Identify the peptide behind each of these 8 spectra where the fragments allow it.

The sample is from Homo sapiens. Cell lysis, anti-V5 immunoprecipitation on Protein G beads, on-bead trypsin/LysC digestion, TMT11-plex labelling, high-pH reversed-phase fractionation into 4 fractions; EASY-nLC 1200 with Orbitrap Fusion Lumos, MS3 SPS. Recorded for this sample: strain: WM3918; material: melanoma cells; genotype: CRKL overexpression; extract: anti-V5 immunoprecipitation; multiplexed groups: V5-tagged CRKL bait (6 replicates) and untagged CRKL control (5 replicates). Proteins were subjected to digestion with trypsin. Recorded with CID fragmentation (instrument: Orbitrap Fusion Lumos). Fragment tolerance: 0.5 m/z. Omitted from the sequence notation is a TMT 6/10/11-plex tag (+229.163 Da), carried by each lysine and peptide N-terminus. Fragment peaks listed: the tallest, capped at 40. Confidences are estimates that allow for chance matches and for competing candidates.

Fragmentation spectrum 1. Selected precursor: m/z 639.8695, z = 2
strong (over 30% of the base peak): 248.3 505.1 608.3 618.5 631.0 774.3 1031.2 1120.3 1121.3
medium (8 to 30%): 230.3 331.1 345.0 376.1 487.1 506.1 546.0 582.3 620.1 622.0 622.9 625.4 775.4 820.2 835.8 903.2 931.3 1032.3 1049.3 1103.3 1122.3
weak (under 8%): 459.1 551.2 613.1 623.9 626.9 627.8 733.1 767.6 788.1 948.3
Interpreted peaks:
631.0,prec-H2O(2+)
774.3,b5
505.1,y2
376.1,y1
775.4,b5 iso1
620.1,y3
820.2,y5
903.2,b6
506.1,y2 iso1
546.0,b3
331.1,b1
931.3,y6-NH3
487.1,y2-H2O
459.1,b2
948.3,y6
733.1,y4
Peptide call: TQSLDEK
Confidence in the match: almost certain
Mods: only the fixed ones
Theoretical neutral mass: 1277.7233 Da
Taxon: Homo sapiens
Precursor neutral mass: 1277.724 Da
Stretches of unproven order: none

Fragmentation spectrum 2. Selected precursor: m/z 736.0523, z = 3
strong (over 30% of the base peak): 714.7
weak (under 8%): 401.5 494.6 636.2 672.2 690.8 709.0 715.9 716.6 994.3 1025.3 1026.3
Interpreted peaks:
494.6,y7(2+)
Peptide call: M(ox)NINGQWEGEVNGRK
Confidence in the match: about even
Precursor neutral mass: 2205.135 Da

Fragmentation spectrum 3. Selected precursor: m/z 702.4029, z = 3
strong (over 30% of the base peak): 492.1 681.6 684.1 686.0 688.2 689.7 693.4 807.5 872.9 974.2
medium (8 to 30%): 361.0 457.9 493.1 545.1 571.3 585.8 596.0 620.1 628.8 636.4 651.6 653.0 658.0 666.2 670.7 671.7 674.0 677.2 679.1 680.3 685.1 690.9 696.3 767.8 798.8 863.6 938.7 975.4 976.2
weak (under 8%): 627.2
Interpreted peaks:
807.5,b10(2+)
872.9,y13(2+)
492.1,y4
686.0,b8(2+)
636.4,b7(2+)
457.9,b4(2+)
493.1,y4 iso1
627.2,b7-H2O(2+)
Peptide call: MPKVQQTVQDLFGR
Confidence in the match: almost certain
Mods: only the fixed ones
Theoretical neutral mass: 2104.1869 Da
Taxon: Homo sapiens
Precursor neutral mass: 2104.187 Da
Stretches of unproven order: P2-V4, Q5-T7, Q9-D10, L11-R14

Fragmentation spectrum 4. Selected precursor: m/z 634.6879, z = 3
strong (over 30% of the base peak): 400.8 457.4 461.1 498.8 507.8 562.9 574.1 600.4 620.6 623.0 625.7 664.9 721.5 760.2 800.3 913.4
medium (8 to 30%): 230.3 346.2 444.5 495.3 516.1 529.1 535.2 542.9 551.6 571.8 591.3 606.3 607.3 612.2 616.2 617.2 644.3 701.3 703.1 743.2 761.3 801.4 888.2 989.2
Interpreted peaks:
760.2,y7
507.8,b8(2+)
800.3,b6
600.4,b10(2+)
498.8,b8-H2O(2+)
461.1,y4
574.1,y5
562.9,b9-H2O(2+)
913.4,b7
721.5,b12(2+)
664.9,b11(2+)
701.3,b5
801.4,b6 iso1
551.6,y10(2+)
761.3,y7 iso1
703.1,y6
888.2,y8
495.3,y9(2+)
989.2,y9
571.8,b9(2+)
644.3,b4
591.3,b10-H2O(2+)
346.2,y3
743.2,y7-NH3 or y14(2+)
444.5,y8(2+)
Peptide call: STLLGVLTQGELDNGR
Confidence in the match: almost certain
Mods: only the fixed ones
Theoretical neutral mass: 1901.0421 Da
Taxon: Homo sapiens
Precursor neutral mass: 1901.042 Da
Stretches of unproven order: S1-L4, N14-R16

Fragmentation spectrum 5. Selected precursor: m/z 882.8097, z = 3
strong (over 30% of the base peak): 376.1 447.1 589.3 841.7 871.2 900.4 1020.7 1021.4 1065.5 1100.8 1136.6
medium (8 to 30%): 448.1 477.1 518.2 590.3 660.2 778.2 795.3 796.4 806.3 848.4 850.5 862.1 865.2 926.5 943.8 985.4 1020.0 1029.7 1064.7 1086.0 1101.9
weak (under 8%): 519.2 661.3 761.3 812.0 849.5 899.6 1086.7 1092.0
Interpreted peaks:
1136.6,b23(2+)
1100.8,b22(2+)
1065.5,b21(2+)
1020.7,b20-H2O(2+)
589.3,y4
447.1,y2
376.1,y1
900.4,b17(2+)
518.2,y3
926.5,y17(2+)
660.2,y5
848.4,y7
590.3,y4 iso1
850.5,b16(2+)
943.8,b18(2+)
1029.7,b20(2+)
448.1,y2 iso1
795.3,b7
761.3,y6
661.3,y5 iso1
519.2,y3 iso1
849.5,y7 iso1
Peptide call: APSGPGVWGDSISSTAVSTAAAAK
Confidence in the match: highly likely
Mods: only the fixed ones
Theoretical neutral mass: 2645.4066 Da
Taxon: Homo sapiens
Precursor neutral mass: 2645.407 Da
Stretches of unproven order: A1-V7, W8-A16

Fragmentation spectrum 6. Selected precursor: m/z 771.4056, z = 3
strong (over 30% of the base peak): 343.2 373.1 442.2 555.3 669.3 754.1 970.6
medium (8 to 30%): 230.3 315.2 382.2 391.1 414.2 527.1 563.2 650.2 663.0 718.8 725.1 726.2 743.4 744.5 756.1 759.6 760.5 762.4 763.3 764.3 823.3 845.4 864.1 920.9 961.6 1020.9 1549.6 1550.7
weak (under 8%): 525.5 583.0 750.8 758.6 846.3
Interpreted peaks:
970.6,b17(2+)
373.1,y3
1549.6,b13
763.3,y7
961.6,b17-H2O(2+)
725.1,b12(2+)
1020.9,b18(2+)
1550.7,b13 iso1
650.2,b4
764.3,y7 iso1
563.2,b3
382.2,y7(2+)
920.9,b16(2+)
Peptide call: FSVSPSSPSSQQTPPPVTPR
Confidence in the match: highly likely
Mods: only the fixed ones
Theoretical neutral mass: 2311.2011 Da
Taxon: Homo sapiens
Precursor neutral mass: 2311.195 Da
Stretches of unproven order: F1-V3, P5-Q12, P19-R20

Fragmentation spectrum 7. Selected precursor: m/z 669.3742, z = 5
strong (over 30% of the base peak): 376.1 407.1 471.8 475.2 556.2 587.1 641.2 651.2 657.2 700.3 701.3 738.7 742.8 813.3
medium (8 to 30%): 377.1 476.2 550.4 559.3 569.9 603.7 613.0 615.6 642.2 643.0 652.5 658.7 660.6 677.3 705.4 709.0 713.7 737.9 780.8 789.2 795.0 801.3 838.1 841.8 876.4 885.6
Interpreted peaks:
700.3,b4
376.1,y1
475.2,y2
813.3,b5
701.3,b4 iso1
587.1,b3
841.8,b13(2+)
885.6,b14(2+)
677.3,y4
876.4,y6
476.2,y2 iso1
377.1,y1 iso1
Peptide call: DELILEGNDIELVSNSAALIQQATTVK
Confidence in the match: highly likely
Mods: only the fixed ones
Theoretical neutral mass: 3341.8336 Da
Taxon: Homo sapiens
Precursor neutral mass: 3341.835 Da
Stretches of unproven order: D1-L3, E6-V13, N15-Q21, Q22-A23

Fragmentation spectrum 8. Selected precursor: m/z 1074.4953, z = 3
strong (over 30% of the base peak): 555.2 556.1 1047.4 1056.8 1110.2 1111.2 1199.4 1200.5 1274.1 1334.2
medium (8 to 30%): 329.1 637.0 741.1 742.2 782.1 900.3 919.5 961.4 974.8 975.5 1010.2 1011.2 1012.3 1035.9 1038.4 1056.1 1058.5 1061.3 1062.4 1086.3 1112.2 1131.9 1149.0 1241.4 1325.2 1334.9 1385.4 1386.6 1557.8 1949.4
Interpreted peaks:
555.2,y5
1110.2,y11
1056.8,b20(2+)
1199.4,b10
556.1,y5 iso1
1334.2,b26(2+)
1047.4,b20-H2O(2+)
1200.5,b10 iso1
900.3,b8
741.1,y6
637.0,y12(2+)
1385.4,b12
1241.4,b25(2+)
1086.3,b9
1386.6,b12 iso1
1149.0,b22(2+)
1325.2,b26-H2O(2+)
329.1,y3
Peptide call: GGGPAETTWLGEGGGGDGYYPSGGAWPEPGR
Confidence in the match: highly likely
Mods: only the fixed ones
Theoretical neutral mass: 3220.4689 Da
Taxon: Homo sapiens
Precursor neutral mass: 3220.464 Da
Stretches of unproven order: G1-T8, G11-E12, G13-Y19, P21-S22, G23-A25, P27-E28, P29-R31